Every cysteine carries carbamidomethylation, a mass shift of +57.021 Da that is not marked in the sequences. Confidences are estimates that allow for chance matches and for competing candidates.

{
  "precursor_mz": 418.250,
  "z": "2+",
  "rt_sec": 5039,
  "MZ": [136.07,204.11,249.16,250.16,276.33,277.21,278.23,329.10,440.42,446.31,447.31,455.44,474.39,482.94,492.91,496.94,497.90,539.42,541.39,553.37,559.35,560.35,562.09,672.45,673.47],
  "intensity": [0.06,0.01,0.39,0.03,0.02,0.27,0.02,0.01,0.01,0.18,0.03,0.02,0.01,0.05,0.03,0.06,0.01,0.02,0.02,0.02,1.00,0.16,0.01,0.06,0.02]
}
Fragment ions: y4 at 446.31, y5 at 559.35, y6 at 672.45, b2 at 277.21, b4 at 447.31, y5-H2O at 541.39, a2 at 249.16, y6 isotope at 673.47
Interpretation: YLIGLEK [high]
PTMs: none
Molecular formula: C40H66N8O11
Cleavages seen: 4 of 6
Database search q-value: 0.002
Source protein: HTH cro/C1-type domain-containing protein (B9G79_10245, A0A1Z3N8X2)
Residues: 124-130
Protein's organism: Bdellovibrio bacteriovorus
Neutral mass: 834.485 Da

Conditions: Sample conditions: organism: Bdellovibrio bacteriovorus; material: cells; extract: sucrose gradient top fraction (soluble cytosolic proteins); method: LTQ Orbitrap Velos, CID, 120 min stepped gradient. Protein cleavage by trypsin. The spectra were recorded with CID fragmentation. Fragment tolerance: 0.5 m/z.